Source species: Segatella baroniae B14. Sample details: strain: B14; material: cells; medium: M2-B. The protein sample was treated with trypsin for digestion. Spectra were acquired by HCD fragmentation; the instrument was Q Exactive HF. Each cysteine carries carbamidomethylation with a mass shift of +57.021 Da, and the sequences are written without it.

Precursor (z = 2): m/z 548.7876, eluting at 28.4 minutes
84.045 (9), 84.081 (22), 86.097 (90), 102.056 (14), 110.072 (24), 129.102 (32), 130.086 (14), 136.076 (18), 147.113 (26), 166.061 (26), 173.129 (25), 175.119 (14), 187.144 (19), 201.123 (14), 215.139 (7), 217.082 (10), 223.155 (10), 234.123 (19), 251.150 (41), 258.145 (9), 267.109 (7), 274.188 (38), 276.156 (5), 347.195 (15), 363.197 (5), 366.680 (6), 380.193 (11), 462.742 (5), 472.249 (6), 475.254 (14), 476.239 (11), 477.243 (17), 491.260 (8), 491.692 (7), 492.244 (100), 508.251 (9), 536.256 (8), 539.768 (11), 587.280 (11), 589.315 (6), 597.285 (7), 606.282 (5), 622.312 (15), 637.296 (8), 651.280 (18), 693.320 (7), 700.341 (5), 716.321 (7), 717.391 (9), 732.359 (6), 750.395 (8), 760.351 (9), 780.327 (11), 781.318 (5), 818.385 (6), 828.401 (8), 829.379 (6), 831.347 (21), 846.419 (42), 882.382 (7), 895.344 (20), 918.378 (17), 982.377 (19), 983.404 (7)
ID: IHEQIEAEK
Certainty: near certain
Modified residues: none; Formula: C47H77N13O17; Precursor error: +4.2 ppm; Cleavages seen: 8 of 8; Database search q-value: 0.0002; Species: Segatella baroniae; Order not shown by the fragments: none
Annotation: E-H2O immonium (84.045), K-NH3 immonium (84.081), L/I immonium (86.097), E immonium (102.056), H immonium (110.072), y(1)-H2O+ (129.102), y(1)-NH3+ (130.086), y(1)+ (147.113), a(2)+ (223.155), b(2)+ (251.150), y(2)-H2O+ (258.145), internal-HE (267.109), y(2)+ (276.156), y(3)+ (347.195), b(3)+ (380.193), y(4)+ (476.239), y(8)++ (492.244), b(4)+ (508.251), y(5)+ (589.315), b(6)-H2O+ (732.359), y(7)-H2O+ (828.401), y(7)+ (846.419)